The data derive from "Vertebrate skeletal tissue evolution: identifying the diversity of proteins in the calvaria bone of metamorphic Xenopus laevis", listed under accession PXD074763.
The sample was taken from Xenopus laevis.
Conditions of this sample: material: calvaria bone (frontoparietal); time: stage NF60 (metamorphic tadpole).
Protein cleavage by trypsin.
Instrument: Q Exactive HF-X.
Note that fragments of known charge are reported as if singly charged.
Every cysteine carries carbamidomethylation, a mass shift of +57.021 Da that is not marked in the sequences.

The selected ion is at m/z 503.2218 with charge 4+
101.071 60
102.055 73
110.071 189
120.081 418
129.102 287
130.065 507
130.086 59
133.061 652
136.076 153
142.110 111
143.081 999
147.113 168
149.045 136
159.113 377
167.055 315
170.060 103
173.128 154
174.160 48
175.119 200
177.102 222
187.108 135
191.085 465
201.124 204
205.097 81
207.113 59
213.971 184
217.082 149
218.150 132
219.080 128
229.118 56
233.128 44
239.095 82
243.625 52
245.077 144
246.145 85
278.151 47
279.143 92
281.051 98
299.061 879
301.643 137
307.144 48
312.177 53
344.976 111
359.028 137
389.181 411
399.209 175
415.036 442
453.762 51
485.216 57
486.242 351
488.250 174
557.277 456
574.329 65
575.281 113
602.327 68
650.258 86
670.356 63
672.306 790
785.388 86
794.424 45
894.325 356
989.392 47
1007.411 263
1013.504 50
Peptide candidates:
1) SMDEFSHYDLLDASSHR [99%]
Mods: none | Molecular formula: C85H124N24O31S | Stretches of unproven order: S1-M2, D3-Y8, D9-L10
Peak labels:
ion	m/z
imm. E	102.055
imm. H	110.071
imm. F	120.081
imm. Y	136.076
y1	175.119
a2	191.085
b2	219.080
y4 2+	243.625
y5 2+	279.143
y2	312.177
y3	399.209
y4	486.242
y5	557.277
y6	672.306
y7	785.388
y9	1013.504